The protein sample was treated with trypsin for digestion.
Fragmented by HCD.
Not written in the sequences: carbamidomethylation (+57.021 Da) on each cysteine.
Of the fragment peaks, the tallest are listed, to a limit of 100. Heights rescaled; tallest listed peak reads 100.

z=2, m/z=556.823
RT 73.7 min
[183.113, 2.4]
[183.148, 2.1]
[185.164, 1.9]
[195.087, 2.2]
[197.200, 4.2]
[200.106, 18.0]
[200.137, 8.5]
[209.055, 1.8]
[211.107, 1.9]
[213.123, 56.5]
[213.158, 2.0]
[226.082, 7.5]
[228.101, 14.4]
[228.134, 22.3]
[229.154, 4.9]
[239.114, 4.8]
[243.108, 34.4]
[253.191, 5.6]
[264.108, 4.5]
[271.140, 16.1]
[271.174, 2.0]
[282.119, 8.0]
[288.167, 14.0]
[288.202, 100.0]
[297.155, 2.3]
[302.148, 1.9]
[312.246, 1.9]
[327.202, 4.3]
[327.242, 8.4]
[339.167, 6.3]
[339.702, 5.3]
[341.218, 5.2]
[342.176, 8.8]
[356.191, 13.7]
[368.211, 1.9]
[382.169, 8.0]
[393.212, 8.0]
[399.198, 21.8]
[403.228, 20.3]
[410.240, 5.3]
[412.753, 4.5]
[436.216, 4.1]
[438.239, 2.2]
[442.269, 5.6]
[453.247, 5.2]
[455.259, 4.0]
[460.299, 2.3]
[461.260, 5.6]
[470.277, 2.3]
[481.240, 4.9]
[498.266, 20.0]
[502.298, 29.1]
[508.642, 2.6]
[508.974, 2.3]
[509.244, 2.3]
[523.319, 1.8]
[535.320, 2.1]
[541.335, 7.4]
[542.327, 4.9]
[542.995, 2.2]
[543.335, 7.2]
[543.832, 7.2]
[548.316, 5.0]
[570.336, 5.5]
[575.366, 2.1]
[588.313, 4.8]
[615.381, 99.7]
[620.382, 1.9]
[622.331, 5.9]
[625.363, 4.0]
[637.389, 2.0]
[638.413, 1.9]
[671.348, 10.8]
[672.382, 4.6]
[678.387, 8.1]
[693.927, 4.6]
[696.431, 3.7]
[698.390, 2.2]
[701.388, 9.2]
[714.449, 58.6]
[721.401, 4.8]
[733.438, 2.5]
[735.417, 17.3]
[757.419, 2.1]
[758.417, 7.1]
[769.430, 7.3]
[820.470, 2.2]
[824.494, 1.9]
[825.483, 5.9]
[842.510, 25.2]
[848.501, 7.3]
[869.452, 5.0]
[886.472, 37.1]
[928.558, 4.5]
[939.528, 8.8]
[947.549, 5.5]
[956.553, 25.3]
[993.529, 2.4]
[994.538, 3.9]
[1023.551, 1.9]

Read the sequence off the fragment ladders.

The neutral mass is 1111.631 Da for the 2+ precursor at m/z 556.823.

From a start of water plus a proton (19.018), the y ions read from the C-terminal end:
y2 288.202: +269.184 = a gap that fits L/I + R (order open)
y3 403.228: +115.026 = D
y4 502.298: +99.070 = V
y5 615.381: +113.083 = L/I
y6 714.449: +99.068 = V
y7 842.510: +128.061 = Q
y8 956.553: +114.043 = N
How far from the last y ion to MH+? 156.09 = a gap that fits R, or G + V (order open)

Here is the b series, read from the N-terminus and starting from a proton (1.007):
b2 271.140: +270.133 = a gap that fits N + R (order open)
b3 399.198: +128.058 = Q
b4 498.266: +99.068 = V

What the steps support is [156.09]NQVLVD[269.184]; they leave the rest open. Any L could be I.

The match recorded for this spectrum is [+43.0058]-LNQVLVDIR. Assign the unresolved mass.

Gap 156.09 -> [+43.0058]-L (156.090)
Gap 269.184 -> IR (269.185)
Peptide mass: 1111.635 Da (calculated).

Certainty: very high
Fragment annotation: [(185.164, "internal-VL-CO"), (200.137, "internal-QV-CO"), (213.158, "internal-VL"), (228.134, "internal-QV"), (243.108, "internal-NQ"), (271.140, "b2+"), (271.174, "y2-NH3+"), (288.202, "y2+"), (341.218, "internal-QVL"), (342.176, "internal-NQV"), (382.169, "b3-NH3+"), (399.198, "b3+"), (403.228, "y3+"), (412.753, "y7-H2O++"), (455.259, "internal-NQVL"), (481.240, "b4-NH3+"), (498.266, "b4+"), (502.298, "y4+"), (548.316, "p-NH3++"), (615.381, "y5+"), (714.449, "y6+"), (824.494, "y7-H2O+"), (825.483, "y7-NH3+"), (842.510, "y7+"), (939.528, "y8-NH3+"), (956.553, "y8+")]